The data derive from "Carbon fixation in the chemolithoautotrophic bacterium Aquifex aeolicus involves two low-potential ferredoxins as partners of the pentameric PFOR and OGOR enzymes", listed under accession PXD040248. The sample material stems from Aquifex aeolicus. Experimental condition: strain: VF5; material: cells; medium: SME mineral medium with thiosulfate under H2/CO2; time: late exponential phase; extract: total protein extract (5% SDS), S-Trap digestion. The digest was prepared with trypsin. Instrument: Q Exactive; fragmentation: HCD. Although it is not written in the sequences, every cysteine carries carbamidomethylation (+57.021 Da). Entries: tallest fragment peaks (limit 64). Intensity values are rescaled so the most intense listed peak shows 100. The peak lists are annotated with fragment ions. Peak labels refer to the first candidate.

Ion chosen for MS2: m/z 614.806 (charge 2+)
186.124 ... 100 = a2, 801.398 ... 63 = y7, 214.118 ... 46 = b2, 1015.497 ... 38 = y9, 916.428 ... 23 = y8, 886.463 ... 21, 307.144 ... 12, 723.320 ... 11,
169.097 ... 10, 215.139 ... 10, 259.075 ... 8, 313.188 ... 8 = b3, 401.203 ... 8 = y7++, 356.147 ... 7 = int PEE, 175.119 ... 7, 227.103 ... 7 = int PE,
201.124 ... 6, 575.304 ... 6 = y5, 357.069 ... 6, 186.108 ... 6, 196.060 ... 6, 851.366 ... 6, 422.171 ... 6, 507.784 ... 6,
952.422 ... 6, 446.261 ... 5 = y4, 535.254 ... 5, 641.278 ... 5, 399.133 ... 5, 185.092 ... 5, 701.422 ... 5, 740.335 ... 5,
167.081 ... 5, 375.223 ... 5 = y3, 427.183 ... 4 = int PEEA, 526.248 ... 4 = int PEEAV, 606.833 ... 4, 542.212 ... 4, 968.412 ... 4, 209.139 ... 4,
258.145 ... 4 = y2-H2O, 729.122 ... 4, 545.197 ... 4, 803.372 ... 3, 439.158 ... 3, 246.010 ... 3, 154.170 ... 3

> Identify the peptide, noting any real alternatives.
{"NVVDPEEAVEK": "99%"}

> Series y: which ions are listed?
y3, y4, y5, y7, y8 and y9.

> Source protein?
Leucine--tRNA ligase subunit beta (leuS', O67646), residues 52 to 62.